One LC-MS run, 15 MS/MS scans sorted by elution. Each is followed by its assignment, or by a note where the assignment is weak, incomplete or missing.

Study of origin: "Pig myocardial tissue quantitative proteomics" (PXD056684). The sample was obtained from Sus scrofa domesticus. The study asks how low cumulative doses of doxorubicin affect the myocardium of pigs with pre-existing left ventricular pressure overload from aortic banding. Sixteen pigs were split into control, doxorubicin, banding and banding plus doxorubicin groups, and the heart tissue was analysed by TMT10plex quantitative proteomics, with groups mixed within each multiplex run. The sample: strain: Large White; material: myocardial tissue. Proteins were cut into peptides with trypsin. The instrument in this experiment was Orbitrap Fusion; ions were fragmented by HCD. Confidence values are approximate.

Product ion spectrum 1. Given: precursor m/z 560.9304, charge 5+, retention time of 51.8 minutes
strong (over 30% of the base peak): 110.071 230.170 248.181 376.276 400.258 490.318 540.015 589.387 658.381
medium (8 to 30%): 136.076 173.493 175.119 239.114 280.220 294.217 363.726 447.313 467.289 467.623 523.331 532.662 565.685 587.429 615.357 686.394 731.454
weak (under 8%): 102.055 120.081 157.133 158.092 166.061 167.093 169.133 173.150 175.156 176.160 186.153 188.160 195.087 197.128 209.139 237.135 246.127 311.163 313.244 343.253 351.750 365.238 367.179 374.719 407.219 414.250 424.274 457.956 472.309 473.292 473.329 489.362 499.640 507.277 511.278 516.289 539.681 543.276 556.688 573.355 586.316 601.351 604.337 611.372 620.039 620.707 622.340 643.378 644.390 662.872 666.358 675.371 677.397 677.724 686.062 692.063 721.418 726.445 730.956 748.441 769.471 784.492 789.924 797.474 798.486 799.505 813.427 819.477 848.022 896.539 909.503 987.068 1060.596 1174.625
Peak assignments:
- 376.276: y1
- 490.318: y2
- 589.387: y3
- 726.445: y4
- 363.726: y4²⁺
- 414.250: y5²⁺
- 587.429: b1
- 294.217: b1²⁺
- 799.505: b3
- 400.258: b3²⁺
- 424.274: b5³⁺
- 467.289: b6³⁺
- 499.640: b7³⁺
- 798.486: b8²⁺
- 532.662: b8³⁺
- 848.022: b9²⁺
- 565.685: b9³⁺
- 620.039: b10³⁺
- 987.068: b11²⁺
- 658.381: b11³⁺
- 692.063: b12³⁺
- 472.309: y2-H2O
- 473.292: y2-NH3
- 169.133: internal-PV-CO
- 197.128: internal-PV
- 209.139: internal-HV-CO
- 237.135: internal-HV
- 239.114: internal-TH
- 601.351: internal-NK[+229.1629]E
- 813.427: internal-PDNK[+229.1629]E
- 102.055: imm. E
- 110.071: imm. H
- 136.076: imm. Y
- 230.170: cleaved tag
- 467.623: b6³⁺ M+1
Assignment: [+229.1629]-K[+229.1629]PDNK[+229.1629]EPVVYDTHVNK[+229.1629] isolated at M+1
How sure: 0.99
Other contenders: none
Mods: a TMT 6/10/11-plex tag on the N-terminus, a TMT 6/10/11-plex tag on K1, a TMT 6/10/11-plex tag on K5 and a TMT 6/10/11-plex tag on K16
Cleavages seen: 13 of 15
Observed mass: 2799.616 Da (M+1 peak)

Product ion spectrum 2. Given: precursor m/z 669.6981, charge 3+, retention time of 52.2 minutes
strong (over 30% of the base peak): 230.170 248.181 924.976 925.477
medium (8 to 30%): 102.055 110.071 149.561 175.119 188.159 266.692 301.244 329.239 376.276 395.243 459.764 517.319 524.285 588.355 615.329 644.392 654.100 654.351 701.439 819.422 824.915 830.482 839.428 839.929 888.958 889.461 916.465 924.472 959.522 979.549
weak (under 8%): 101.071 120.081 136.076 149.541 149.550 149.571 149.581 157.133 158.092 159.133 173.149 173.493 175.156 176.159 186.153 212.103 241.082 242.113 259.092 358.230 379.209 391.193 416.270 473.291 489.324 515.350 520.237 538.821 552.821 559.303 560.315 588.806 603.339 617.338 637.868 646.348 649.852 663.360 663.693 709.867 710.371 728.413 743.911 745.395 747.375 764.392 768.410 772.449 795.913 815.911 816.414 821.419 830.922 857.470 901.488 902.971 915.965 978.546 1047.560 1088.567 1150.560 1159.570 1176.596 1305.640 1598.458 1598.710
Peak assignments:
- 376.276: y1
- 266.692: y2²⁺
- 395.243: y4²⁺
- 459.764: y5²⁺
- 1047.560: y6
- 524.285: y6²⁺
- 1176.596: y7
- 588.806: y7²⁺
- 1305.640: y8
- 709.867: y9²⁺
- 745.395: y10²⁺
- 795.913: y11²⁺
- 839.428: y12²⁺
- 329.239: b1
- 416.270: b2
- 517.319: b3
- 588.355: b4
- 701.439: b5
- 830.482: b6
- 959.522: b7
- 1088.567: b8
- 815.911: b12²⁺
- 515.350: y2-NH3
- 644.392: y3-NH3
- 772.449: y4-NH3
- 901.488: y5-NH3
- 1159.570: y7-NH3
- 830.922: y12-NH3²⁺
- 301.244: a1
- 489.324: a3
- 663.360: precursor-H2O³⁺
- 663.693: precursor-NH3³⁺
- 101.071: imm. Q
- 102.055: imm. E
- 230.170: cleaved tag
- 710.371: y9²⁺ M+1
- 816.414: b12²⁺ M+1
- 839.929: y12²⁺ M+1
Assignment: [+229.1629]-VSTALEEEEQERK[+229.1629] isolated at M+1
How sure: 0.99
Other contenders: none
Mods: a TMT 6/10/11-plex tag on the N-terminus and a TMT 6/10/11-plex tag on K13
Cleavages seen: 11 of 12
Observed mass: 2006.072 Da (M+1 peak)

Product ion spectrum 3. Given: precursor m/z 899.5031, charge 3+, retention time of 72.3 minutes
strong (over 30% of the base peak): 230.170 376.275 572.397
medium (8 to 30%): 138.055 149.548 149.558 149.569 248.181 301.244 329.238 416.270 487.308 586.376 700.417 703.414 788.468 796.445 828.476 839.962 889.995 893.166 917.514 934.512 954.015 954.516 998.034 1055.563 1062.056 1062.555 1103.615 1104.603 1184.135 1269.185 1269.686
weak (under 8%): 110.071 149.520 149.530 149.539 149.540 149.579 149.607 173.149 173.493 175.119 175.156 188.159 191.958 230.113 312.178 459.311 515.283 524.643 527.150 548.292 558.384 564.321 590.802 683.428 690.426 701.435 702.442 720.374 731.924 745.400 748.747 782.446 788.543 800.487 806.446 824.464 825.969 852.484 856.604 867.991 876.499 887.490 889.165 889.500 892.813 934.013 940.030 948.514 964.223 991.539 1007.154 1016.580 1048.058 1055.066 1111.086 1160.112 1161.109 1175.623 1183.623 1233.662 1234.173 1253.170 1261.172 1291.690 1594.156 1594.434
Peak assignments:
- 376.275: y1
- 572.397: y3
- 701.435: y4
- 788.468: y5
- 917.514: y6
- 1016.580: y7
- 1103.615: y8
- 852.484: y12²⁺
- 934.013: y13²⁺
- 998.034: y14²⁺
- 1055.066: y15²⁺
- 1104.603: y16²⁺
- 1183.623: y18²⁺
- 329.238: b1
- 416.270: b2
- 487.308: b3
- 586.376: b4
- 700.417: b5
- 828.476: b6
- 991.539: b7
- 703.414: b9²⁺
- 731.924: b10²⁺
- 796.445: b11²⁺
- 839.962: b12²⁺
- 889.500: b13²⁺
- 954.015: b14²⁺
- 1062.056: b16²⁺
- 1160.112: b18²⁺
- 683.428: y4-H2O
- 301.244: a1
- 459.311: a3
- 558.384: a4
- 800.487: a6
- 893.166: precursor-NH3³⁺
- 230.170: cleaved tag
- 702.442: y4 M+1
- 889.995: b13²⁺ M+1
- 934.512: y13²⁺ M+1
- 954.516: b14²⁺ M+1
- 1055.563: y15²⁺ M+1
- 1062.555: b16²⁺ M+1
- 1184.135: y18²⁺ M+1
Assignment: [+229.1629]-VSAVNQYGK[+229.1629]GESVESEPVK[+229.1629] isolated at M+2
How sure: 0.99
Other contenders: none
Mods: a TMT 6/10/11-plex tag on the N-terminus, a TMT 6/10/11-plex tag on K9 and a TMT 6/10/11-plex tag on K19
Cleavages seen: 16 of 18
Observed mass: 2695.487 Da (M+2 peak)

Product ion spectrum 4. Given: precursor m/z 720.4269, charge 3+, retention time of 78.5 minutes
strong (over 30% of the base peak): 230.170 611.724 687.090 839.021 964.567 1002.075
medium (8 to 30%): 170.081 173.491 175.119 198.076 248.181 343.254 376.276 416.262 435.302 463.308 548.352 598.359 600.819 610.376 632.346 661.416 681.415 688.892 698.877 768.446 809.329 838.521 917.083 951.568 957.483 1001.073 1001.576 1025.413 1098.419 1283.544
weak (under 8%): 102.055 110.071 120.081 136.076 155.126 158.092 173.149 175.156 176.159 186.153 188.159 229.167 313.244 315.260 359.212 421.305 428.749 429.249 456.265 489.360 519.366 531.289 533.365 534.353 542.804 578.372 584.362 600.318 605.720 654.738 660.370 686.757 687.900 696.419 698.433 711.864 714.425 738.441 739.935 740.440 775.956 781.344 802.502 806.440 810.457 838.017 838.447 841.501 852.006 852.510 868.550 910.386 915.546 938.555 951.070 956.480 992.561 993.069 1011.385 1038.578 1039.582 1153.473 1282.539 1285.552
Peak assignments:
- 376.276: y1
- 463.308: y2
- 610.376: y3
- 681.415: y4
- 768.446: y5
- 964.567: y7
- 661.416: y8²⁺
- 852.510: y11²⁺
- 456.265: b2
- 838.447: b5
- 598.359: b6²⁺
- 696.419: b8²⁺
- 739.935: b9²⁺
- 687.900: b8-NH3²⁺
- 810.457: a5
- 714.425: precursor-H2O³⁺
- 102.055: imm. E
- 120.081: imm. F
- 230.170: cleaved tag
- 740.440: b9²⁺ M+1
Assignment: [+229.1629]-PEPGK[+100.0160]K[+229.1629]PVSAFSK[+229.1629]
How sure: 0.85
Other contenders: none
Mods: a TMT 6/10/11-plex tag on the N-terminus, succinylation on K5, a TMT 6/10/11-plex tag on K6 and a TMT 6/10/11-plex tag on K13
Error: -0.8 ppm
Cleavages seen: 8 of 12
Observed mass: 2158.259 Da

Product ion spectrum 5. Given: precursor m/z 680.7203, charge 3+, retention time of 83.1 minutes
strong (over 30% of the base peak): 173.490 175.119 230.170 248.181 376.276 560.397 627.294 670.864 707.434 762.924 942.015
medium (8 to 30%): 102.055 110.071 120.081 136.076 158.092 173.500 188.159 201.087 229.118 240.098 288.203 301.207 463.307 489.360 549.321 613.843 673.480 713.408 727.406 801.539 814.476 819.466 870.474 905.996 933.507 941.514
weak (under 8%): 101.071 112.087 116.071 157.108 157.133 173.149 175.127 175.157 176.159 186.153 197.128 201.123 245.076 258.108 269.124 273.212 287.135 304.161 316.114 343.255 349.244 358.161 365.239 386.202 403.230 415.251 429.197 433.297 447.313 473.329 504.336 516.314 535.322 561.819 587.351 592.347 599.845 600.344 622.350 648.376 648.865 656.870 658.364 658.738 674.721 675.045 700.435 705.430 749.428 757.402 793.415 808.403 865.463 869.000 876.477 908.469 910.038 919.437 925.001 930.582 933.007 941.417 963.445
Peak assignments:
- 175.119: y1
- 304.161: y2
- 403.230: y3
- 516.314: y4
- 587.351: y5
- 700.435: y6
- 814.476: y7
- 707.434: y10²⁺
- 870.474: y13²⁺
- 301.207: b1
- 415.251: b2
- 627.294: b4
- 549.321: b6²⁺
- 613.843: b7²⁺
- 670.864: b8²⁺
- 727.406: b9²⁺
- 762.924: b10²⁺
- 819.466: b11²⁺
- 869.000: b12²⁺
- 157.108: y1-H2O
- 158.092: y1-NH3
- 287.135: y2-NH3
- 386.202: y3-NH3
- 925.001: b13-NH3²⁺
- 273.212: a1
- 674.721: precursor-H2O³⁺
- 675.045: precursor-NH3³⁺
- 102.055: imm. E
- 112.087: imm. R-NH3
- 230.170: cleaved tag
Assignment: [+229.1629]-ANDD[-18.0106]LK[+229.1629]ENIAIVER
How sure: 0.45
Other contenders: [+229.1629]-AND[-18.0106]DLK[+229.1629]ENIAIVER (0.45)
Observed mass: 2039.139 Da

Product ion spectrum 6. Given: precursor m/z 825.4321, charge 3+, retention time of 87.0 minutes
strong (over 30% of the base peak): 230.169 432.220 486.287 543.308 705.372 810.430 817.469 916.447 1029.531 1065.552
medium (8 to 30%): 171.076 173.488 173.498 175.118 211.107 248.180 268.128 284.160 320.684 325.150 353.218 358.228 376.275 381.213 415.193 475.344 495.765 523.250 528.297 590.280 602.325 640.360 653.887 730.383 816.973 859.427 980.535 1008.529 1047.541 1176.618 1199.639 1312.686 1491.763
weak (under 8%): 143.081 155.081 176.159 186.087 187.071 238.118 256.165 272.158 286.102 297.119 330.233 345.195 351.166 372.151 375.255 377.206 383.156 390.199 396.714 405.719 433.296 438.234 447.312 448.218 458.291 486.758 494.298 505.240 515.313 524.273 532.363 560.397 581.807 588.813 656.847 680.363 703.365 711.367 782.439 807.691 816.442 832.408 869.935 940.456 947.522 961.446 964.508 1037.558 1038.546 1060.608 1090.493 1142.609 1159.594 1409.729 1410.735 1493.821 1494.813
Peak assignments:
- 175.118: y1
- 432.220: y4
- 602.325: y6
- 730.383: y7
- 859.427: y8
- 916.447: y9
- 1029.531: y10
- 1142.609: y11
- 1199.639: y12
- 1312.686: y13
- 656.847: y13²⁺
- 1409.729: y14
- 705.372: y14²⁺
- 358.228: b2
- 486.287: b3
- 543.308: b4
- 640.360: b5
- 810.430: b7
- 1008.529: b9
- 1065.552: b10
- 415.193: y4-NH3
- 1047.541: b10-H2O
- 330.233: a2
- 458.291: a3
- 515.313: a4
- 782.439: a7
- 980.535: a9
- 1037.558: a10
- 143.081: internal-P[+15.9949]G-CO
- 155.081: internal-GP
- 171.076: internal-P[+15.9949]G
- 186.087: internal-QG
- 187.071: internal-GE
- 211.107: internal-PP[+15.9949]
- 268.128: internal-GPP[+15.9949]
- 284.160: internal-P[+15.9949]GL
- 325.150: internal-GPP[+15.9949]G
- 372.151: internal-GEQG
- 381.213: internal-PP[+15.9949]GL
- 494.298: internal-PP[+15.9949]GLI
- 523.250: internal-PP[+15.9949]GPTG
- 230.169: cleaved tag
- 1410.735: y14 M+1
Assignment: [+229.1629]-GAQGPP[+15.9949]GPTGPP[+15.9949]GLIGEQGIP[+15.9949]GSR
How sure: 0.75
Other contenders: none
Observed mass: 2473.274 Da

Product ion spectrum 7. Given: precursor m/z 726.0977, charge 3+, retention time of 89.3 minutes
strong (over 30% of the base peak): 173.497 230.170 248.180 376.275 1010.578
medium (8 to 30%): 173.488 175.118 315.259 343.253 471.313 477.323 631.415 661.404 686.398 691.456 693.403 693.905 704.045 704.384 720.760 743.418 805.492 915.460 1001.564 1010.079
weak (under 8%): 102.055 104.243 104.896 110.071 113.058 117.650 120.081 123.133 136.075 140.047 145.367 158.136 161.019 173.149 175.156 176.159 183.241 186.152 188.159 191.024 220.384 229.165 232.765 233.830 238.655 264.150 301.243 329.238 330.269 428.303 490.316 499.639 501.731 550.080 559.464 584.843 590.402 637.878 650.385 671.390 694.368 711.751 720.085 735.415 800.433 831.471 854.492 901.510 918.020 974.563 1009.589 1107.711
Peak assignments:
- 376.275: y1
- 477.323: y2
- 590.402: y3
- 691.456: y4
- 805.492: y5
- 631.415: y7²⁺
- 343.253: b1
- 471.313: b2
- 671.390: b4
- 800.433: b5
- 915.460: b6
- 686.398: b8²⁺
- 743.418: b9²⁺
- 315.259: a1
- 102.055: imm. E
- 230.170: cleaved tag
Assignment: [+229.1629]-LQAEEDK[+229.1629]VNTLTK[+229.1629]
How sure: 0.99
Other contenders: none
Mods: a TMT 6/10/11-plex tag on the N-terminus, a TMT 6/10/11-plex tag on K7 and a TMT 6/10/11-plex tag on K13
Error: -0.3 ppm
Cleavages seen: 10 of 12
Observed mass: 2175.271 Da

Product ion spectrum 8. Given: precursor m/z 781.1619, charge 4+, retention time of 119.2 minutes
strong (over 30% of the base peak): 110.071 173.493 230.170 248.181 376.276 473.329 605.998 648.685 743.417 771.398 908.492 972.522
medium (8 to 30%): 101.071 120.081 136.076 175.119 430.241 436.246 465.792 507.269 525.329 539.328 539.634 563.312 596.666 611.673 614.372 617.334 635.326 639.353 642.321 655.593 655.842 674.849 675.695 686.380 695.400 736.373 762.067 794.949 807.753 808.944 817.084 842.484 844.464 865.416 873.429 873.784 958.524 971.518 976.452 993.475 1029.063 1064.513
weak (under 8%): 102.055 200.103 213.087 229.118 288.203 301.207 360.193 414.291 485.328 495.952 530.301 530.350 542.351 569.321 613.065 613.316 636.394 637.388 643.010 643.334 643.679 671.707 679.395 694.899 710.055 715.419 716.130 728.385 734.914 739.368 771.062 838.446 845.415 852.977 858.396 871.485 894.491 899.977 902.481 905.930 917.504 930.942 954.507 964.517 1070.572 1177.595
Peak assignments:
- 175.119: y1
- 507.269: y4
- 635.326: y5
- 736.373: y6
- 865.416: y7
- 993.475: y8
- 1064.513: y9
- 1177.595: y10
- 871.485: b5
- 436.246: b5²⁺
- 679.395: b7²⁺
- 495.952: b8³⁺
- 808.944: b9²⁺
- 539.634: b9³⁺
- 844.464: b10²⁺
- 563.312: b10³⁺
- 908.492: b11²⁺
- 605.998: b11³⁺
- 972.522: b12²⁺
- 648.685: b12³⁺
- 1029.063: b13²⁺
- 686.380: b13³⁺
- 710.055: b14³⁺
- 976.452: y8-NH3
- 873.429: y15-H2O²⁺
- 734.914: b8-NH3²⁺
- 899.977: b11-NH3²⁺
- 101.071: imm. Q
- 102.055: imm. E
- 120.081: imm. F
- 230.170: cleaved tag
Assignment: [+229.1629]-RLQEDK[+229.1629]EQMAQQLAQETQGFQR isolated at M+1
How sure: 0.99
Other contenders: none
Mods: a TMT 6/10/11-plex tag on the N-terminus and a TMT 6/10/11-plex tag on K6
Cleavages seen: 14 of 21
Observed mass: 3120.618 Da (M+1 peak)

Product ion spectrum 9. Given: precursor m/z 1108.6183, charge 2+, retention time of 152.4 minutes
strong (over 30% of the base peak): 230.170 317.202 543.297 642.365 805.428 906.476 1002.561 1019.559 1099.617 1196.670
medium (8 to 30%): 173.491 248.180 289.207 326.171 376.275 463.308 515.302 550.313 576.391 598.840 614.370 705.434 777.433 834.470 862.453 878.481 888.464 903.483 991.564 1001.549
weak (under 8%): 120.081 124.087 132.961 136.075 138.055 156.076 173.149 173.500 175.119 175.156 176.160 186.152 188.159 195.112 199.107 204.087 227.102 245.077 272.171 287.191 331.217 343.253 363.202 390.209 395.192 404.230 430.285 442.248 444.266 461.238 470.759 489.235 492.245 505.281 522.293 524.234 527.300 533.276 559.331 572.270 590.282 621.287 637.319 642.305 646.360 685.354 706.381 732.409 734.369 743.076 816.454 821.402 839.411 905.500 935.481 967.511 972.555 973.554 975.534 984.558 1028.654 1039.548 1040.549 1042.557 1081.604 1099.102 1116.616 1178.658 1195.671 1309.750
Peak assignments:
- 376.275: y1
- 463.308: y2
- 576.391: y3
- 705.434: y4
- 834.470: y5
- 1002.561: y7
- 1099.617: y8
- 550.313: y8²⁺
- 1196.670: y9
- 598.840: y9²⁺
- 1309.750: y10
- 317.202: b1
- 543.297: b3
- 642.365: b4
- 805.428: b5
- 906.476: b6
- 1019.559: b7
- 1116.616: b8
- 984.558: y7-H2O
- 1081.604: y8-H2O
- 1178.658: y9-H2O
- 888.464: b6-H2O
- 1001.549: b7-H2O
- 289.207: a1
- 515.302: a3
- 614.370: a4
- 777.433: a5
- 878.481: a6
- 991.564: a7
- 1099.102: precursor-H2O²⁺
- 195.112: internal-PP
- 199.107: internal-PE-CO
- 227.102: internal-PE
- 326.171: internal-PEV
- 363.202: internal-PPPA
- 395.192: internal-PPAE
- 489.235: internal-PEVY
- 492.245: internal-PPPAE
- 524.234: internal-PPAEE
- 590.282: internal-PEVYT
- 621.287: internal-PPPAEE
- 637.319: internal-PPAEEL
- 136.075: imm. Y
- 230.170: cleaved tag
Assignment: [+229.1629]-SPEVYTLPPPAEELSK[+229.1629] isolated at M+1
How sure: 0.99
Other contenders: none
Mods: a TMT 6/10/11-plex tag on the N-terminus and a TMT 6/10/11-plex tag on K16
Cleavages seen: 13 of 15
Observed mass: 2215.222 Da (M+1 peak)

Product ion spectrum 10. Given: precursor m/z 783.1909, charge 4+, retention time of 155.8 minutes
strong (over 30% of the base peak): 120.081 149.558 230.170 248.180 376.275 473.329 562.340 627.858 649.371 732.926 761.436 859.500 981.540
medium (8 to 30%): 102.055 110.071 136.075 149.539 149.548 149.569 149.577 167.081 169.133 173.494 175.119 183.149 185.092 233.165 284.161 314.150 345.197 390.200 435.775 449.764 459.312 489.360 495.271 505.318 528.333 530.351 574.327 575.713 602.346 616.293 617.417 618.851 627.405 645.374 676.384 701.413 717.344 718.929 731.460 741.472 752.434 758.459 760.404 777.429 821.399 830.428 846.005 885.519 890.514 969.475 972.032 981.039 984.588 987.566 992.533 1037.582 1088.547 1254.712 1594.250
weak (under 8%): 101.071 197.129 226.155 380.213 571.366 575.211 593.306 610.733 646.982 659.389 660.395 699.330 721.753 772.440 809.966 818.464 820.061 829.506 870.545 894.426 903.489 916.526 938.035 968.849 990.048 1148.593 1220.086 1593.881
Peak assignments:
- 376.275: y1
- 505.318: y2
- 562.340: y3
- 649.371: y4
- 777.429: y5
- 890.514: y6
- 1037.582: y7
- 345.197: b1
- 870.545: b4
- 435.775: b4²⁺
- 1254.712: b8
- 627.858: b8²⁺
- 676.384: b9²⁺
- 732.926: b10²⁺
- 761.436: b11²⁺
- 809.966: b12²⁺
- 859.500: b13²⁺
- 990.048: b16²⁺
- 760.404: y5-NH3
- 380.213: y5-H2O²⁺
- 618.851: b8-H2O²⁺
- 752.434: b11-H2O²⁺
- 981.039: b16-H2O²⁺
- 981.540: b16-NH3²⁺
- 169.133: internal-PV-CO
- 197.129: internal-PV
- 284.161: internal-PVS
- 101.071: imm. Q
- 102.055: imm. E
- 120.081: imm. F
- 230.170: cleaved tag
Assignment: [+229.1629]-DK[+229.1629]PAPGTEPLGPVSSSIFLQSGEK[+229.1629] isolated at M+1
How sure: 0.99
Other contenders: none
Mods: a TMT 6/10/11-plex tag on the N-terminus, a TMT 6/10/11-plex tag on K2 and a TMT 6/10/11-plex tag on K24
Cleavages seen: 16 of 23
Observed mass: 3128.734 Da (M+1 peak)

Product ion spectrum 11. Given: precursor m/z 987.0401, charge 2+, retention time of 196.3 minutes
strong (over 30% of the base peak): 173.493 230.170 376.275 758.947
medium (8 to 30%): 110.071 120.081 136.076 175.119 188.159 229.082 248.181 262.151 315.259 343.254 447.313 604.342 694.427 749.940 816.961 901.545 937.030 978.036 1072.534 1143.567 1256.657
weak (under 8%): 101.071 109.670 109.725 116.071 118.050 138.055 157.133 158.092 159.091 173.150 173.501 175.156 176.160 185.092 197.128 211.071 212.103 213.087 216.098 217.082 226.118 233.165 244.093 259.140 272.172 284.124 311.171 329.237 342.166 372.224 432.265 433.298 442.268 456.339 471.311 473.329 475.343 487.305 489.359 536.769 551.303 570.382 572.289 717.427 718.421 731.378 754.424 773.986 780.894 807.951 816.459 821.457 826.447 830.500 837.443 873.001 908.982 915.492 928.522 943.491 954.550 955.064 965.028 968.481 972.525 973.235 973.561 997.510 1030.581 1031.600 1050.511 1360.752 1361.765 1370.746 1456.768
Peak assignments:
- 175.119: y1
- 604.342: y5
- 717.427: y6
- 830.500: y7
- 901.545: y8
- 1030.581: y9
- 471.311: b2
- 943.491: b5
- 1072.534: b6
- 1143.567: b7
- 572.289: b7²⁺
- 1256.657: b8
- 1456.768: b10
- 158.092: y1-NH3
- 259.140: y2-NH3
- 372.224: y3-NH3
- 442.268: y8-H2O²⁺
- 915.492: a5
- 978.036: precursor-H2O²⁺
- 101.071: imm. Q
- 230.170: cleaved tag
Assignment: [+229.1629]-QLDEK[+100.0160]EALISQLTR
How sure: 0.85
Other contenders: none
Mods: a TMT 6/10/11-plex tag on the N-terminus and succinylation on K5
Error: -1.2 ppm
Cleavages seen: 8 of 13
Observed mass: 1972.066 Da

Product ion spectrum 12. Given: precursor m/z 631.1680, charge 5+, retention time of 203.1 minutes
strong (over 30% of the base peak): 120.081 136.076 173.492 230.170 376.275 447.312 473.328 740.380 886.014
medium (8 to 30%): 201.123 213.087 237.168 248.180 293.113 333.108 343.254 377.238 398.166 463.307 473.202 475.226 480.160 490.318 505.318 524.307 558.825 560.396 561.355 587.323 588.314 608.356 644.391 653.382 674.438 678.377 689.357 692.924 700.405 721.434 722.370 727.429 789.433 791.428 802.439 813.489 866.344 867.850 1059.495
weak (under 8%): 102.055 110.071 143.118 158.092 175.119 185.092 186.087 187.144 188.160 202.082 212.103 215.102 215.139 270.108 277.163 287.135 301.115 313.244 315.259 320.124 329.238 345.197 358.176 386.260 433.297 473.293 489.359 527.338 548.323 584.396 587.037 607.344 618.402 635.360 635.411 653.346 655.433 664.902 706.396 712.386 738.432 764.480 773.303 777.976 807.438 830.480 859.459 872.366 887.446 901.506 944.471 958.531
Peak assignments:
- 376.275: y1
- 505.318: y2
- 618.402: y3
- 830.480: y5
- 558.825: b5²⁺
- 608.356: b6²⁺
- 664.902: b7²⁺
- 802.439: b9-NH3²⁺
- 102.055: imm. E
- 136.076: imm. Y
- 230.170: cleaved tag
Assignment: [+229.1629]-WLK[+229.1629]DDVLYETEK[+229.1629]LPDLEK[+229.1629] isolated at M+1
How sure: 0.85
Other contenders: none
Mods: a TMT 6/10/11-plex tag on the N-terminus, a TMT 6/10/11-plex tag on K3, a TMT 6/10/11-plex tag on K12 and a TMT 6/10/11-plex tag on K18
Cleavages seen: 7 of 17
Observed mass: 3150.804 Da (M+1 peak)

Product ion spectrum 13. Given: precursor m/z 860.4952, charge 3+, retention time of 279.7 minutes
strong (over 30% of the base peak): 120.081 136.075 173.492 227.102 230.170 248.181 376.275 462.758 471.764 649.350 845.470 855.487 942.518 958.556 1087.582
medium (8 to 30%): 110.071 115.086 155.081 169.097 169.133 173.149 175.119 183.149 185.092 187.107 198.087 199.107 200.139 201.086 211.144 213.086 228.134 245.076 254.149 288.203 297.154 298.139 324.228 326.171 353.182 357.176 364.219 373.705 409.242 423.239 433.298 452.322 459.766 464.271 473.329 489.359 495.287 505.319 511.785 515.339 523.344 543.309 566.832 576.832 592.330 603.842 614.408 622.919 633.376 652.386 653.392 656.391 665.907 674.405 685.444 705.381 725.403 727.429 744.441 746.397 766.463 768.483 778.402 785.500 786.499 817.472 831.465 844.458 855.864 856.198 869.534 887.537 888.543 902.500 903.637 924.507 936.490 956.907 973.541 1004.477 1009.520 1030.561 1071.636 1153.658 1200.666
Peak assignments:
- 175.119: y1
- 744.441: y6
- 831.465: y7
- 902.500: y8
- 973.541: y9
- 1030.561: y10
- 1087.582: y11
- 1200.666: y12
- 543.309: b3
- 656.391: b4
- 727.429: b5
- 855.487: b6
- 942.518: b7
- 592.330: y12-NH3²⁺
- 924.507: b7-H2O
- 230.170: cleaved tag
Assignment: [+229.1629]-NAQIAQSPILLLGGAASTLLQNR isolated at M+1
How sure: 0.90
Other contenders: none
Mods: a TMT 6/10/11-plex tag on the N-terminus
Cleavages seen: 13 of 22
Observed mass: 2578.464 Da (M+1 peak)

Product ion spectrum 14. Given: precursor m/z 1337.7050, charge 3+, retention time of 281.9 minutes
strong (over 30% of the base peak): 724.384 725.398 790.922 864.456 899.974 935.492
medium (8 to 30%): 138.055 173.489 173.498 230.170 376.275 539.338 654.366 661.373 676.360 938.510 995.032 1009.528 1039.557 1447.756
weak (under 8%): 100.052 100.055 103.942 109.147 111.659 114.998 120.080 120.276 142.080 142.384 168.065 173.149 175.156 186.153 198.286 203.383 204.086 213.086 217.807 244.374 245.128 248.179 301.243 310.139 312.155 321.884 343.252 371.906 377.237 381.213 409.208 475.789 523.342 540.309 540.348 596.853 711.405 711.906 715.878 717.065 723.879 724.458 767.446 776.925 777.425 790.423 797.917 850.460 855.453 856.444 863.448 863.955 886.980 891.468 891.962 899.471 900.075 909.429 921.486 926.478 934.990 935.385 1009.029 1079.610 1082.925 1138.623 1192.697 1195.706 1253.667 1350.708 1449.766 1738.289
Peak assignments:
- 376.275: y1
- 377.237: b1
- 475.789: b4²⁺
- 1079.610: b5
- 540.309: b5²⁺
- 1192.697: b6
- 596.853: b6²⁺
- 654.366: b7²⁺
- 120.080: imm. F
- 230.170: cleaved tag
Assignment: [+229.1629]-FDK[+229.1629]TELDDNHM[+15.9949]VVRNDGILQEVHHTSEK[+229.1629] isolated at M+1
How sure: 0.25
Other contenders: none
Observed mass: 4010.093 Da (M+1 peak)

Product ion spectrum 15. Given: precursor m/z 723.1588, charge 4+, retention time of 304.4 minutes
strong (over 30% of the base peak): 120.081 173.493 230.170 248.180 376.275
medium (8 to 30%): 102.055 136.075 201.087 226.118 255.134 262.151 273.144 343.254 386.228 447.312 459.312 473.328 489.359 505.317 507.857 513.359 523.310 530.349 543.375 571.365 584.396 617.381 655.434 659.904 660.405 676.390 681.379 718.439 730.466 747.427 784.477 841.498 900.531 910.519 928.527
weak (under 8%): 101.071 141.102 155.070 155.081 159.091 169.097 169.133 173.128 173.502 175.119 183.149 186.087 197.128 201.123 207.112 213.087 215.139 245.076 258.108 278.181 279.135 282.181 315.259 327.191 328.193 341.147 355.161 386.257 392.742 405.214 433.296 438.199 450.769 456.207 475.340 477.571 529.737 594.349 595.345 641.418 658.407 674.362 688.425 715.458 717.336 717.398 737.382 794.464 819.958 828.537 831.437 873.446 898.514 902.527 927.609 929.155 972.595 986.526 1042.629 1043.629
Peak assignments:
- 376.275: y1
- 523.310: y2
- 594.349: y3
- 681.379: y4
- 794.464: y5
- 343.254: b1
- 513.359: b3
- 584.396: b4
- 655.434: b5
- 784.477: b6
- 841.498: b7
- 928.527: b8
- 459.312: y2-CH4SO
- 530.349: y3-CH4SO
- 617.381: y4-CH4SO
- 730.466: y5-CH4SO
- 972.595: y7-CH4SO
- 1043.629: y8-CH4SO
- 910.519: b8-H2O
- 315.259: a1
- 900.531: a8
- 226.118: internal-PAG
- 258.108: internal-AEG
- 355.161: internal-PAGE
- 456.207: internal-PAGET
- 102.055: imm. E
- 230.170: cleaved tag
Assignment: [+229.1629]-LGLAAEGSPAGETVISVAELISAM[+15.9949]K[+229.1629] isolated at M+1
How sure: 0.99
Other contenders: none
Mods: a TMT 6/10/11-plex tag on the N-terminus, oxidation on M24 and a TMT 6/10/11-plex tag on K25
Cleavages seen: 12 of 24
Observed mass: 2888.606 Da (M+1 peak)